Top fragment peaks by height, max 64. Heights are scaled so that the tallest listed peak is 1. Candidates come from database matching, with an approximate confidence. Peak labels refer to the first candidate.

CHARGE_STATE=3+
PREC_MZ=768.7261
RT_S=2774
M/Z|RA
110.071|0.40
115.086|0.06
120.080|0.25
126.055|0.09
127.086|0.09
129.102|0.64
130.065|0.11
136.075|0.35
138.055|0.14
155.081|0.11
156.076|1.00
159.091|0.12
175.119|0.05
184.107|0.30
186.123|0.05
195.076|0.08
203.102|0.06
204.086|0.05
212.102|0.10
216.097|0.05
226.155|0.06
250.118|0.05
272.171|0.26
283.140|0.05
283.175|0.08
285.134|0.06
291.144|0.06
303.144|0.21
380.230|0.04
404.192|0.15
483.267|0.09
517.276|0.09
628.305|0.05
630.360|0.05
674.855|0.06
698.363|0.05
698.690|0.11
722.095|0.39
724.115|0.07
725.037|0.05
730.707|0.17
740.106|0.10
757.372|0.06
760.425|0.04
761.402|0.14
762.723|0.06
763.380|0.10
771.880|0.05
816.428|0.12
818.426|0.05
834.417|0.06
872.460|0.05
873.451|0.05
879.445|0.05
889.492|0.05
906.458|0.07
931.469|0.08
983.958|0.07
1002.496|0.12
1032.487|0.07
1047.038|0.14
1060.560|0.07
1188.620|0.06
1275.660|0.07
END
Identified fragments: 110.071 Imm-H, 120.080 Imm-F, 127.086 int. PG-CO, 155.081 int. PG, 156.076 y(1), 184.107 a(2), 186.123 int. GK, 195.076 b(2)-NH3, 212.102 b(2), 216.097 int. SQ, 283.175 int. PGK, 285.134 y(2)-H2O, 291.144 b(3)-H2O, 303.144 y(2), 380.230 int. PPGK, 404.192 y(3), 517.276 y(4), 630.360 y(5), 698.363 y(18)+++, 730.707 y(19)+++, 761.402 y(6), 762.723 precursor-H2O+++, 763.380 b(14)-H2O++, 872.460 y(7)-NH3, 889.492 y(7), 1047.038 y(18)++, 1060.560 y(9), 1188.620 y(10), 1275.660 y(11)
Call: NPPGKKEFMSQGNKMLLTFH (near certain)
Formula: C103H162N28O28S2
Monoisotopic mass: 2303.1555 Da
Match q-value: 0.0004
From protein: Complement C1r subcomponent (C1R, P00736)
Protein positions: 98-117

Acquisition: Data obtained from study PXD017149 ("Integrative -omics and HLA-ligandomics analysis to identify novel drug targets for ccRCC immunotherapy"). Biological source: Homo sapiens. Recorded for this sample: material: tumor tissue; clinical group: clear cell renal cell carcinoma; extract: HLA class II peptides (Tü39 and L243 immunoprecipitation). The peptides were measured without protease digestion. The mass spectrometer used was LTQ Orbitrap, with HCD as the fragmentation method.